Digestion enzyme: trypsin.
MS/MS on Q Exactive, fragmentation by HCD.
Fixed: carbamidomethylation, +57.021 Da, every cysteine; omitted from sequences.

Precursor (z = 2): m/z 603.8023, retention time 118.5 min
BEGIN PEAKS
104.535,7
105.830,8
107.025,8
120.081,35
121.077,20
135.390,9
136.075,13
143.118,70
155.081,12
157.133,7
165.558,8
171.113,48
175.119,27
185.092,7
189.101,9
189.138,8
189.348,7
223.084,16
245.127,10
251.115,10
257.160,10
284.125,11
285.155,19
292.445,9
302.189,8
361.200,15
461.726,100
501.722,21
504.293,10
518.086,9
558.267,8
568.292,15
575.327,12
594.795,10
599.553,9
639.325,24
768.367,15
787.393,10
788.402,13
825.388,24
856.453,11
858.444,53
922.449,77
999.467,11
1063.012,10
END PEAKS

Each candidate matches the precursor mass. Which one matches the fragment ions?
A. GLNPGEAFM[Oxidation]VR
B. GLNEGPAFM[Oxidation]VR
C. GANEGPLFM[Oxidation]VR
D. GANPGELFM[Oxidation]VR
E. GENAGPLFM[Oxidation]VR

Candidate A.

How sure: 99%
Identified fragments: y1 at 175.119; y4 at 568.292; y5 at 639.325; y6 at 768.367; y7 at 825.388; y8 at 922.449; y8(2+) at 461.726; b2 at 171.113; b3 at 285.155; y4-CH4SO at 504.293; y5-CH4SO at 575.327; y8-CH4SO at 858.444; a2 at 143.118; a3 at 257.160; precursor-H2O(2+) at 594.795; PG internal at 155.081; PGE internal at 284.125; imm F at 120.081